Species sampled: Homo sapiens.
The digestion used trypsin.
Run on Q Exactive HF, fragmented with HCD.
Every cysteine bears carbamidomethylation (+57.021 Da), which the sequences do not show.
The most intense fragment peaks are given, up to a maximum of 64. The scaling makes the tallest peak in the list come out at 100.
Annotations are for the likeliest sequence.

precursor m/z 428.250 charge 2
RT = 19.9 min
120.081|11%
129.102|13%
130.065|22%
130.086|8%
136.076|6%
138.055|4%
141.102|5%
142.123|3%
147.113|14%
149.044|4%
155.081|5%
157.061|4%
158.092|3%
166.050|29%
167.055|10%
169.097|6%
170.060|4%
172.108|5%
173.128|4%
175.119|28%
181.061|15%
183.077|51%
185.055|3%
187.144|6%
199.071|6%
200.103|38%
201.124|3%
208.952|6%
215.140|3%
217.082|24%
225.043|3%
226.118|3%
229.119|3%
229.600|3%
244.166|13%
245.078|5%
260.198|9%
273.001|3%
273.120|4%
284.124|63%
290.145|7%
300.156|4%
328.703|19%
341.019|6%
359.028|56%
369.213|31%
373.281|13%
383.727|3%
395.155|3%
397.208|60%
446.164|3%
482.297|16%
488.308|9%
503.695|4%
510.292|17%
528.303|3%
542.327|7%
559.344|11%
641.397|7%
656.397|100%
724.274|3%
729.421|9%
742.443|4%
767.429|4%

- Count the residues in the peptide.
  The peptide is 8 residues long.

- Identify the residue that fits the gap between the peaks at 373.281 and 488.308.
  A residue mass of 115.027, that of aspartate (D), matches the observed gap of 115.027.

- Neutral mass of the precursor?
  The expression (m/z − 1.00728) × 2 evaluates to 854.485 Da.

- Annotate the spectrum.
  {"129.102": "y1-H2O", "130.086": "y1-NH3", "147.113": "y1", "172.108": "a2", "183.077": "b2-NH3", "200.103": "b2", "260.198": "y2", "284.124": "int PAD", "300.156": "int ADL", "328.703": "y6++", "373.281": "y3", "383.727": "y7-H2O++", "397.208": "int PADL", "488.308": "y4", "510.292": "int PADLL", "559.344": "y5", "656.397": "y6", "767.429": "y7-NH3"}

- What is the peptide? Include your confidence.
  AQPADLLK
Confidence in the match: 99%

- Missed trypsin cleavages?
  None were missed.

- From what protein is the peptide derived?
  Collagen alpha-1(V) chain (COL5A1, P20908), residues 37 to 44.

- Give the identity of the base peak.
  What appears at m/z 656.397 is y6, namely the last 6 residues (PADLLK), charge 1+.

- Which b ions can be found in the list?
  b2.